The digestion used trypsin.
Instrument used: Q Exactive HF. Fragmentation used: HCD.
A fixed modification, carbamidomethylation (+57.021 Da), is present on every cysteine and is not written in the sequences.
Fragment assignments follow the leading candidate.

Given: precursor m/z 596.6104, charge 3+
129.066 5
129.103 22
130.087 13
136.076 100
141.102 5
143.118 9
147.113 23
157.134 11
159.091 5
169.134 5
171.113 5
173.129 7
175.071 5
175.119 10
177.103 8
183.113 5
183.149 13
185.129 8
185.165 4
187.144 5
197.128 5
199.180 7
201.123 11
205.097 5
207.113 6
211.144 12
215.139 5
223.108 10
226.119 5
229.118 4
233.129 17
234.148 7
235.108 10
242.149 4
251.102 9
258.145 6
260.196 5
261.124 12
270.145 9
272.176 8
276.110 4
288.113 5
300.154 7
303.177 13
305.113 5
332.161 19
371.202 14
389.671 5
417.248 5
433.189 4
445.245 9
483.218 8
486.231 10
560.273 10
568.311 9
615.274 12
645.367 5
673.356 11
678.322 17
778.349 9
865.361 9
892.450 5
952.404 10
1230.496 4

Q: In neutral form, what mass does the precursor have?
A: Computed: 1786.809 Da. Method: (m/z − 1.00728) × 3.

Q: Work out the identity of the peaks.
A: 136.076 [Imm-Y]; 147.113 [y1]; 129.103 [y1-H2O]; 332.161 [int. PYA]; 233.129 [int. PY-CO]; 371.202 [y3]; 130.087 [y1-NH3]; 183.149 [a2]; 261.124 [int. PY]; 615.274 [y5]; 211.144 [b2]; 201.123 [int. ID-CO]; 673.356 [b6]; 157.134 [int. AI-CO]; 560.273 [int. PYAID]; 952.404 [y8]; 235.108 [y4-NH3²⁺]; 223.108 [int. YS-CO]; 486.231 [y4]; 251.102 [int. YS]; 445.245 [b4]; 778.349 [y6]; 865.361 [y7]; 185.129 [int. AI]; 177.103 [y3-H2O²⁺]; 300.154 [int. AID]; 234.148 [y2]; 389.671 [y6²⁺]; 175.071 [int. SS]; 417.248 [a4]; 433.189 [y7²⁺]; 229.118 [int. ID]; 1230.496 [y10]

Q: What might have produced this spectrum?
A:
* LPYAIDYSSYEDHSK	firm, 99%

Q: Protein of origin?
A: Cell death-related nuclease 6 (crn-6, P34508, Caenorhabditis elegans), residues 285 to 299.

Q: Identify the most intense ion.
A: m/z 136.076, ion Imm-Y, the immonium ion of tyrosine.

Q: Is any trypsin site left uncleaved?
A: None present.

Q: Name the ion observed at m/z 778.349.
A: m/z 778.349 is labelled y6, which refers to the last 6 residues (YEDHSK), charge 1+.